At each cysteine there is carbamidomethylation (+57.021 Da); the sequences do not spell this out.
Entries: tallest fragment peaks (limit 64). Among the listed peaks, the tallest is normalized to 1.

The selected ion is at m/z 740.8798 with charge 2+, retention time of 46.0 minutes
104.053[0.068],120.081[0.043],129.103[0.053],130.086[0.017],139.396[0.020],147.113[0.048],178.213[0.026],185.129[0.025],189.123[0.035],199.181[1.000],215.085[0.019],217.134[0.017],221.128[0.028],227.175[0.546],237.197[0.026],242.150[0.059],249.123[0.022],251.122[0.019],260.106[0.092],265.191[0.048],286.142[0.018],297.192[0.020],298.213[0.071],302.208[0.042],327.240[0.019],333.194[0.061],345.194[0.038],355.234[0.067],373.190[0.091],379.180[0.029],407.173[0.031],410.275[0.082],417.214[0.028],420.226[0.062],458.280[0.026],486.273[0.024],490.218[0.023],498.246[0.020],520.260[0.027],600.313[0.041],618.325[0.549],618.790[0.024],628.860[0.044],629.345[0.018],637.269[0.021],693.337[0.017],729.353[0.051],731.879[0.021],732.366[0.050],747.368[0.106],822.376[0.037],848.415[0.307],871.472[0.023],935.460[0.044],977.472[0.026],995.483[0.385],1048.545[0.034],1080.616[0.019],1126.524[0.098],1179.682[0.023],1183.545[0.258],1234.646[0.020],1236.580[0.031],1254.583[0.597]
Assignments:
147.113 → y1 +K
333.194 → y2 +W
420.226 → y3 +S
618.325 → y5 +PT
747.368 → y6 +E
848.415 → y7 +T
995.483 → y8 +F
498.246 → y8²⁺
1126.524 → y9 +M
1183.545 → y10 +G
1254.583 → y11 +A
227.175 → b2 +LI
298.213 → b3 +A
355.234 → b4 +G
486.273 → b5 +M
129.103 → y1-H2O
130.086 → y1-NH3
600.313 → y5-H2O
729.353 → y6-H2O
977.472 → y8-H2O
1236.580 → y11-H2O
618.790 → y11-H2O²⁺
199.181 → a2
327.240 → a4
458.280 → a5
731.879 → p-H2O²⁺
732.366 → p-NH3²⁺
185.129 → internal IA
221.128 → internal FT-CO
242.150 → internal IAG
249.123 → internal FT
260.106 → internal AGM
286.142 → internal PTS
373.190 → internal IAGM
407.173 → internal AGMF
104.053 → imm(M)
120.081 → imm(F)
Best candidate: LIAGMFTEPTSWK, 99%
PTMs: none
Molecular formula: C69H105N15O19S
Calculated monoisotopic mass: 1479.7432 Da
Precursor error: +1.3 ppm
Intensity explained: 86%
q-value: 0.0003
Measured neutral mass: 1479.745 Da
Cleavage: one end was not made by the enzyme
Residues the ladder does not order: P9-T10

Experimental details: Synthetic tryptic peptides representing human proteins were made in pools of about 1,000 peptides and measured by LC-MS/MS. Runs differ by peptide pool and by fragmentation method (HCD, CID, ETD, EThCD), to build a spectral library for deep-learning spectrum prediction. For these measurements the instrument was Orbitrap Fusion ETD and fragmentation was done by HCD. Origin: chemical peptide synthesis.